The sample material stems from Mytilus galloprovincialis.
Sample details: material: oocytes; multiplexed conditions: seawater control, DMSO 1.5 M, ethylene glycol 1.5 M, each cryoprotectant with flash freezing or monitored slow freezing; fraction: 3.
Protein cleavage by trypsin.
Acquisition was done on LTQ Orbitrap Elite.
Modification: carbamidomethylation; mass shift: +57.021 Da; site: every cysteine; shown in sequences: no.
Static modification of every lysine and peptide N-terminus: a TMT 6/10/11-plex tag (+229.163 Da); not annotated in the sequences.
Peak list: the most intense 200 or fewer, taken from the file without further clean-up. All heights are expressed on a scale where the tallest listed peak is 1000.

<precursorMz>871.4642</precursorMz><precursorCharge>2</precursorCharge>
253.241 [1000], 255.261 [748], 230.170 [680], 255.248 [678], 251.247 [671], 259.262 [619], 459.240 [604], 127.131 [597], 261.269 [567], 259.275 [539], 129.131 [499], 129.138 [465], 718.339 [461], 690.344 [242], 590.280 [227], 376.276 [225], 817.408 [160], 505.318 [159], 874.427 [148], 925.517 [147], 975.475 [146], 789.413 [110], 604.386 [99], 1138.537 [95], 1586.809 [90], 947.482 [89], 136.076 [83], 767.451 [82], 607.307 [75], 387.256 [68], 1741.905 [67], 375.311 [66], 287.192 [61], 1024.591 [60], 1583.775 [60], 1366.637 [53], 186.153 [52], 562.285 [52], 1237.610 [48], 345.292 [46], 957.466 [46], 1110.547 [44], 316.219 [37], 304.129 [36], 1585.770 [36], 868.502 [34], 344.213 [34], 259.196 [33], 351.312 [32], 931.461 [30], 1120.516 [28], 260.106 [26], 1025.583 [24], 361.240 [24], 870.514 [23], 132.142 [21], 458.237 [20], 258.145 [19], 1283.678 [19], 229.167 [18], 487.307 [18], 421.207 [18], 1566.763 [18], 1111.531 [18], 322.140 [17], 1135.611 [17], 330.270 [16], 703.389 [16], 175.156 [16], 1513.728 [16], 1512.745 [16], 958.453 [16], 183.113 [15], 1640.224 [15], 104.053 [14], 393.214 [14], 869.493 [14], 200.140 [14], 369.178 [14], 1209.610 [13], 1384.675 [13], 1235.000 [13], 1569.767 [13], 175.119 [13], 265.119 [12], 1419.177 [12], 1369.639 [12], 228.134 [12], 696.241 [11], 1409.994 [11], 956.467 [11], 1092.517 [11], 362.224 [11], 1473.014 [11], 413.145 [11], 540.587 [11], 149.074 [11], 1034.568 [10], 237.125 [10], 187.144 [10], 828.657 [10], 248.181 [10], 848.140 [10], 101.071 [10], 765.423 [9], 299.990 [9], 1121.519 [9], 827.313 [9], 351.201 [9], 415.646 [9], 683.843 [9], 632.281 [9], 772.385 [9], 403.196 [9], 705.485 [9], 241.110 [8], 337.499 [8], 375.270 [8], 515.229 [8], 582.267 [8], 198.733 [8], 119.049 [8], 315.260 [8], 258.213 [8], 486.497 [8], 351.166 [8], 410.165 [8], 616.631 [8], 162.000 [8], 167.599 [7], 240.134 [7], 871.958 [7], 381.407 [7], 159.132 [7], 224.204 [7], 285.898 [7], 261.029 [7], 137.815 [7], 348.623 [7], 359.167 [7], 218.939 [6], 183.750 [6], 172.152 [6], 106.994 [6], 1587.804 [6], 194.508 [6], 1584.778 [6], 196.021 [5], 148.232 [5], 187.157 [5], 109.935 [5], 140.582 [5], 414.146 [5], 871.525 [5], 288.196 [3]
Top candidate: GGDMQVGTYVEK
Conf.: high, 99%
Formula: C70[13C]8H126N16[15N]2O24S
Calculated monoisotopic mass: 1740.9122 Da
Error: +0.9 ppm
Matched intensity: 48%
Source protein: NADH-ubiquinone oxidoreductase 75 kDa subunit, mitochondrial (MGAL_10B061494, A0A8B6H6W6)
Location: 295-306
Measured neutral mass: 1740.914 Da
Residues whose order the peaks leave open: none
What each peak is: 376.28 is y1, 505.32 is y2, 604.39 is y3, 767.45 is y4, 868.50 is y5, 925.52 is y6, 1024.59 is y7, 1283.68 is y9, 287.19 is b1, 344.21 is b2, 459.24 is b3, 590.28 is b4, 718.34 is b5, 817.41 is b6, 874.43 is b7, 975.48 is b8, 1138.54 is b9, 1237.61 is b10, 487.31 is y2-H2O, 1135.61 is y8-NH3, 957.47 is b8-H2O, 958.45 is b8-NH3, 259.20 is a1, 316.22 is a2, 562.29 is a4, 690.34 is a5, 789.41 is a6, 947.48 is a8, 1110.55 is a9, 1209.61 is a10, 240.13 is int. VGT-H2O, 258.15 is int. VGT, 304.13 is int. GTY-H2O, 322.14 is int. GTY, 421.21 is int. VGTY, 101.07 is immonium Q, 104.05 is immonium M, 136.08 is immonium Y, 230.17 is whole tag, 127.13 is tag reporter, 129.13 is tag reporter, 129.14 is tag reporter, 288.20 is b1 isotope